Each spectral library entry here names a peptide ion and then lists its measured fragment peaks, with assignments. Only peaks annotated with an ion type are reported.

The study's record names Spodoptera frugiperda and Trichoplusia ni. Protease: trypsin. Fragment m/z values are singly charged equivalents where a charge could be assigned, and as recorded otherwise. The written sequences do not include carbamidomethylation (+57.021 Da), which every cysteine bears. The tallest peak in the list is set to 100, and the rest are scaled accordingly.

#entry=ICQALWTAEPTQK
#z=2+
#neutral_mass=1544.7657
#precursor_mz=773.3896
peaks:
[129.102:4] y1-H2O
[133.043:3] immonium C(cam)
[147.113:8] y1
[159.090:5] immonium W
[246.126:10] a2
[258.143:4] y2-NH3
[274.122:29] b2
[275.171:9] y2
[313.187:9] int QAL
[327.166:7] int PTQ
[360.134:32] int CQA
[376.219:8] y3
[402.182:18] b3
[445.221:4] a4
[455.263:18] y4-H2O
[456.186:4] b4-NH3
[473.214:22] b4
[473.278:100] y4
[558.307:3] a5
[584.301:9] y5-H2O
[586.307:3] b5
[602.316:16] y5
[627.831:3] y11-H2O++
[673.351:22] y6
[756.394:8] y7-H2O
[960.478:89] y8
[1073.564:34] y9
[1144.598:18] y10
[1255.632:10] y11-NH3
[1272.667:19] y11
Confidence: 99%

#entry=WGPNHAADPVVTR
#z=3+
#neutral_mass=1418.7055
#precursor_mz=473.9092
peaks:
[159.092:28] immonium W
[175.119:9] y1
[276.168:6] y2
[323.641:5] b6-NH3++
[375.235:29] y3
[483.265:7] y9++
[571.357:100] y5
[575.236:20] b5-NH3
[646.273:10] b6-NH3
[663.305:32] b6
[686.385:10] y6
[717.305:8] b7-NH3
[828.460:17] y8
[832.333:31] b8-NH3
[849.368:4] b8
[928.416:75] b9-H2O
[965.524:4] y9
[1216.617:4] y12-NH3
[1233.636:21] y12
Confidence: 99%

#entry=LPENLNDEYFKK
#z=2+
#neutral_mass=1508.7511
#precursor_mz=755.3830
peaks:
[120.080:4] immonium F
[129.103:38] y1-H2O
[130.086:8] y1-NH3
[136.075:4] immonium Y
[147.113:16] y1
[183.149:11] a2
[199.107:10] int PE-CO
[211.143:7] b2
[227.103:17] int PE
[275.208:15] y2
[276.169:2] int FK
[340.186:5] b3
[341.146:16] int PEN
[422.278:12] y3
[426.233:4] a4
[454.230:13] b4
[585.338:9] y4
[650.308:3] y10++
[683.297:4] int PENLND
[714.383:10] y5
[925.436:3] b8
[943.463:26] y7
[1056.540:12] y8
[1153.562:7] y9-NH3
[1170.583:25] y9
[1282.600:3] y10-NH3
[1299.621:40] y10
[1379.651:18] y11-NH3
[1396.677:100] y11
Confidence: 99%

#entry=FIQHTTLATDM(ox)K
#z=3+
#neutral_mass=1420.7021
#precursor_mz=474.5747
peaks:
[120.081:100] immonium F
[129.102:8] y1-H2O
[130.087:4] y1-NH3
[147.112:6] y1
[230.150:22] y2-CH4SO
[233.165:55] a2
[261.159:4] b2
[266.126:5] int QH
[276.136:5] y2-H2O
[294.149:36] y2
[345.177:6] y3-CH4SO
[409.173:7] y3
[510.225:20] y4
[517.262:51] y9++
[526.279:5] b4
[581.260:37] y5
[630.346:6] y6-CH4SO
[694.339:9] y6
[710.364:8] b6-H2O
[728.372:15] b6
[795.393:6] y7
[832.436:14] y8-CH4SO
[896.435:8] y8
[1143.545:11] y10-H2O
Confidence: 99%

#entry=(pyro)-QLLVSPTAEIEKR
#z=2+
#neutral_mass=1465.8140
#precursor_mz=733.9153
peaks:
[175.119:6] y1
[300.193:2] int LVS
[303.214:6] y2
[310.214:2] a3
[338.208:16] b3
[409.283:6] a4
[437.277:7] b4
[524.309:4] b5
[545.340:5] y4
[674.385:4] y5
[745.417:7] y6
[846.472:11] y7
[943.523:100] y8
[1030.560:85] y9
[1129.625:11] y10
Confidence: 99%